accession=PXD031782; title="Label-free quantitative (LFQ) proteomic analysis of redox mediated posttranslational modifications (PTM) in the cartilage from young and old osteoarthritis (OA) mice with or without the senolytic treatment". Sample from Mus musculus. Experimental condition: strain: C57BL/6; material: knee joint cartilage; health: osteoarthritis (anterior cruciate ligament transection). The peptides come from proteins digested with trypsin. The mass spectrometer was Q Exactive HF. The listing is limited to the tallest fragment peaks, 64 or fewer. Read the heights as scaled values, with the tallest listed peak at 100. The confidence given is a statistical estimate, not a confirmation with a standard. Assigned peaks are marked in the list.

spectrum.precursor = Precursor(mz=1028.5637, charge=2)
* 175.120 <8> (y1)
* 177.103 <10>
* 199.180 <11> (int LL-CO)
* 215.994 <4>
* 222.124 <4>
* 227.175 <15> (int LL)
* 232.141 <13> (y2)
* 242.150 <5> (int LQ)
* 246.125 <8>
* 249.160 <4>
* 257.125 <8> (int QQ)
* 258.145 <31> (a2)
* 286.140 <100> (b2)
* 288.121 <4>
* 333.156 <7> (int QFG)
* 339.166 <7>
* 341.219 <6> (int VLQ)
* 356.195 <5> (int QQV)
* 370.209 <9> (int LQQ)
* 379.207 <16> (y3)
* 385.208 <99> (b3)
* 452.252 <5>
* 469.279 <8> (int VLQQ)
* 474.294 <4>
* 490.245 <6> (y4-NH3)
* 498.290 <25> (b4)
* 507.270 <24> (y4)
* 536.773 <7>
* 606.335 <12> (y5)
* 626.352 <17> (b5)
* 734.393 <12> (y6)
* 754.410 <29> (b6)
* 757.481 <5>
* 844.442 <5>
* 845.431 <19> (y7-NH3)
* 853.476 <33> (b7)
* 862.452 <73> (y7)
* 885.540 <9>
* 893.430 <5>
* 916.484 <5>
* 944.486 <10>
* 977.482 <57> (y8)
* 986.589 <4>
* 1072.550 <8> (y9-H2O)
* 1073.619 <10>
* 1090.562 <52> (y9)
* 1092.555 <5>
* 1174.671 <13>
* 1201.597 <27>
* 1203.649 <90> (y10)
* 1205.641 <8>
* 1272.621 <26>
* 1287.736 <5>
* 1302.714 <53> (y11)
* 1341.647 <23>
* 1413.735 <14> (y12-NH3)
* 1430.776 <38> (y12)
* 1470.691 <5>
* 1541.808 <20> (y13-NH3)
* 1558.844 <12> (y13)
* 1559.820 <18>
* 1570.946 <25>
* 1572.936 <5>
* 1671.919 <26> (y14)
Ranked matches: {"(cam)-VEVLQQVLLDQQVQFGR": 0.70}
Observed mass: 2055.113 Da